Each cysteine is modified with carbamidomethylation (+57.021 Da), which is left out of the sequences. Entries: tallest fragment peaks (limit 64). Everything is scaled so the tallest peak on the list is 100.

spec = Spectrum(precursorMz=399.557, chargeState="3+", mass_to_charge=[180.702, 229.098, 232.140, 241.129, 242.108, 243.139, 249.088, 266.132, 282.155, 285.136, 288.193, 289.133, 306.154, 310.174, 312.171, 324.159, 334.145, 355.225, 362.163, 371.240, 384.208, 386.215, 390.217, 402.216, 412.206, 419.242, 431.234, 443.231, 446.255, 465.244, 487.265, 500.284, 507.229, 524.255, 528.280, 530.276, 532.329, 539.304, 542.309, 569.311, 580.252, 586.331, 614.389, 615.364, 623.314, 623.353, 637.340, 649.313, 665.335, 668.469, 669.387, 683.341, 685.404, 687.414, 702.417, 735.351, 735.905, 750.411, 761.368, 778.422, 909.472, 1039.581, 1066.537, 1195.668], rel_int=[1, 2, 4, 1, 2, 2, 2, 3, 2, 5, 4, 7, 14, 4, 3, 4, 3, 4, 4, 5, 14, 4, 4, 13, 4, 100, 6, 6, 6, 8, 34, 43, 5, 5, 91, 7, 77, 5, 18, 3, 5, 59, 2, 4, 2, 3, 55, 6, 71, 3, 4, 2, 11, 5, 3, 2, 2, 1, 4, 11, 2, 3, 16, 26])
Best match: LREEHILMR, 0.99
Chemical formula: C51H89N17O14S; Calculated mass: 1195.6496 Da; Cleavages seen: 4 of 8; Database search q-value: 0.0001; Protein: Inositol 1,4,5-triphosphate receptor associated 1 (IRAG1, Q9Y6F6); Protein positions: 446-454; Protein's organism: Homo sapiens; Neutral mass: 1195.649 Da
Peak identities: 419.242: y3, 528.280: b4, 532.329: y4, 665.335: b5, 637.340: a5, 500.284: a4, 1066.537: y8-NH3, 306.154: y2, 402.216: y3-NH3, 778.422: b6, 289.133: y2-NH3, 446.255: b7++, 371.240: a3, 669.387: y5, 909.472: y7-H2O

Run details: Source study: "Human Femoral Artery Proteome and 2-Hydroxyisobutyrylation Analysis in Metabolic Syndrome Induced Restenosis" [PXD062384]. Biological source: Homo sapiens. Protease for the digest: trypsin. MS/MS acquired on timsTOF Pro. The peak lists were processed by MaxQuant, which moves fragments of known charge to their 1+ m/z.